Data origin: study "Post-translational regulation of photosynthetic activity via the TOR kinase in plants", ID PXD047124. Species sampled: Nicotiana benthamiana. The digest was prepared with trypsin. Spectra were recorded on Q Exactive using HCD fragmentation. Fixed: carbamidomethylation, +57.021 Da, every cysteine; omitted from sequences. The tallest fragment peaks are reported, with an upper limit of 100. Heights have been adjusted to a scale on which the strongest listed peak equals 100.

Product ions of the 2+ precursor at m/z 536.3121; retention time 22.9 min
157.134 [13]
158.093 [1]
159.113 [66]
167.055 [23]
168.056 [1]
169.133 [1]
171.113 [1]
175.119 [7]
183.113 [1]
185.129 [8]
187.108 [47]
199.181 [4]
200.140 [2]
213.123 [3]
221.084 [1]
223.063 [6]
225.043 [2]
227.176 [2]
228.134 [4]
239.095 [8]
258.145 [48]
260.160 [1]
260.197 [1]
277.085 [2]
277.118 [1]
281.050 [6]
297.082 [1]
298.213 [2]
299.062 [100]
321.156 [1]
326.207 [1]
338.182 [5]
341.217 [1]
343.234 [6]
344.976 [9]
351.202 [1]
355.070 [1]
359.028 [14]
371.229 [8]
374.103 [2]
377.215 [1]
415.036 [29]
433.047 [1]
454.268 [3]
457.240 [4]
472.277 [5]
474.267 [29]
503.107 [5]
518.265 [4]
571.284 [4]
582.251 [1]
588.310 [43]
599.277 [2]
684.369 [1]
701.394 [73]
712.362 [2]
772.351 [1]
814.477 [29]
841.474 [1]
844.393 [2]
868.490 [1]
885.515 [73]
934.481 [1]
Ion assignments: y1+ +R = 175.12 | y3+ +TT = 377.22 | y4+ +P = 474.27 | y5+ +N = 588.31 | y6+ +I = 701.39 | y6++ = 351.20 | y7+ +I = 814.48 | y8+ +A = 885.52 | b2+ +SV = 187.11 | b3+ +A = 258.15 | b4+ +I = 371.23 | y1-NH3+ = 158.09 | y4-NH3+ = 457.24 | y5-NH3+ = 571.28 | y6-NH3+ = 684.37 | y8-NH3+ = 868.49 | a2+ = 159.11 | a4+ = 343.23 | internal AI-CO = 157.13 | internal VA = 171.11 | internal AI = 185.13 | internal II-CO = 199.18 | internal IN-CO = 200.14 | internal II = 227.18 | internal IN = 228.13 | internal AII = 298.21 | internal IIN = 341.22
Peptide call: SVAIINPTTR (0.99)
Mods: none
Theoretical neutral mass: 1070.6084 Da
Precursor mass error: +1.2 ppm
Share of listed intensity explained: 66%
Bond coverage: 7 of 9
Observed mass: 1070.610 Da
Residues whose order the peaks leave open: S1-V2